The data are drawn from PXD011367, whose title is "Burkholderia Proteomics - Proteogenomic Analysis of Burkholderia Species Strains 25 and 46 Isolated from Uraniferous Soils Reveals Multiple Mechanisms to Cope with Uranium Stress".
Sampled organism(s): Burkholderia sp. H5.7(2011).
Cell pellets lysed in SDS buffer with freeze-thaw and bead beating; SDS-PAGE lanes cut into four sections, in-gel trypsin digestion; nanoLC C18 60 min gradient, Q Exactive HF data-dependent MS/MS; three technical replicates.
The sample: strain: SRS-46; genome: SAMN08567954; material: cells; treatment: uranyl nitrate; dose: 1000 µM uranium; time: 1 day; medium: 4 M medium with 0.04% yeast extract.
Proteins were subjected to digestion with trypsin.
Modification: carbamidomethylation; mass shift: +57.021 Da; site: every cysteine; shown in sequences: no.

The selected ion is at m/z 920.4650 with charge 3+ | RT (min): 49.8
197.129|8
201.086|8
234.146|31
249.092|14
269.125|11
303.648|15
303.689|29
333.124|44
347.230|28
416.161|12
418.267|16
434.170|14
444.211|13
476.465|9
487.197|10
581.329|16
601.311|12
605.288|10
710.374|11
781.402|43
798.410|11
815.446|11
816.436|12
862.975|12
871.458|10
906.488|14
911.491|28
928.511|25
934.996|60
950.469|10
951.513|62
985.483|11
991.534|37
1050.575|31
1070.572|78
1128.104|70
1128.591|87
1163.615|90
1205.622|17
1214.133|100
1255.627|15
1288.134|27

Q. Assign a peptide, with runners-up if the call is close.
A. NAM[+15.9949]TAN[+0.9840]GTLASGNRYAVVGIAEYALSK 99%

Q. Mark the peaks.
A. 1214.133 = y24++, 1163.615 = y23++, 1070.572 = y21++, 1128.104 = y22++, 951.513 = y9, 934.996 = y18++, 333.124 = b3, 781.402 = y7, 991.534 = y19++, 1050.575 = y10, 234.146 = y2, 347.230 = y3, 1205.622 = y24-NH3++, 418.267 = y4, 581.329 = y5, 249.092 = M[+15.9949]T internal, 434.170 = b4, 416.161 = b4-H2O, 710.374 = y6, 269.125 = b3-CH4SO, 487.197 = b5-H2O, 201.086 = AE internal

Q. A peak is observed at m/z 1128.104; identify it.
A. For m/z 1128.104, the assignment is y22++: the last 22 residues (NGTLASGNRYAVVGIAEYALSK), charge 2+.

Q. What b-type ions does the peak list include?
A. b3 and b4.